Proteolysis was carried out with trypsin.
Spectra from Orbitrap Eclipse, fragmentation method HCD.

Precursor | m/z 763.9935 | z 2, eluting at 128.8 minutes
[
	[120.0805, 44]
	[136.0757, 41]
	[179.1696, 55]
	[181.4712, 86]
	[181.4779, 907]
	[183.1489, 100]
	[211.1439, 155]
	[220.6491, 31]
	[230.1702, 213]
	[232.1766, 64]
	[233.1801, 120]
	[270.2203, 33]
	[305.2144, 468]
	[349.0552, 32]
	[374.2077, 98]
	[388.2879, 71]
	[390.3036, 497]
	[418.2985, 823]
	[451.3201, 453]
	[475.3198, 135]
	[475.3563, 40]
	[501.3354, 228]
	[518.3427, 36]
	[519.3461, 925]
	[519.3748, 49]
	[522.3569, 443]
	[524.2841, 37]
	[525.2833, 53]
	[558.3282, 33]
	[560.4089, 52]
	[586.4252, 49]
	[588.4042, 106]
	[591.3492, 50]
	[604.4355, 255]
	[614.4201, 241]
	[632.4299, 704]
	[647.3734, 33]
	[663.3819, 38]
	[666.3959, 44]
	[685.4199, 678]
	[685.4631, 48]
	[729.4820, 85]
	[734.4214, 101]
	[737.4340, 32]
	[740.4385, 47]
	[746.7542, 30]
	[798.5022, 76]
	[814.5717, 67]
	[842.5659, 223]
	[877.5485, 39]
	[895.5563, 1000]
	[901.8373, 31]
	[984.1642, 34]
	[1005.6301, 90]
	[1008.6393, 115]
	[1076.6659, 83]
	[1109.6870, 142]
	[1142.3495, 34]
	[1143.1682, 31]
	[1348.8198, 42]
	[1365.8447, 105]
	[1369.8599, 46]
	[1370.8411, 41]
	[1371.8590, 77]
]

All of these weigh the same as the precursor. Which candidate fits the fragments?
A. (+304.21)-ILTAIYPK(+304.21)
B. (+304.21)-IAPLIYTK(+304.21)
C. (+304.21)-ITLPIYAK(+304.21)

Answer: C

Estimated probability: 0.99
Annotation: 451.3201 y1, 522.3569 y2, 685.4199 y3, 798.5022 y4, 895.5563 y5, 1008.6393 y6, 1109.6870 y7, 418.2985 b1, 519.3461 b2, 632.4299 b3, 729.4820 b4, 842.5659 b5, 1005.6301 b6, 1076.6659 b7, 501.3354 b2-H2O, 614.4201 b3-H2O, 390.3036 a1, 604.4355 a3, 814.5717 a5, 183.1489 internal LP-CO, 211.1439 internal LP, 374.2077 internal PIY, 136.0757 immonium Y, 305.2144 cleaved tag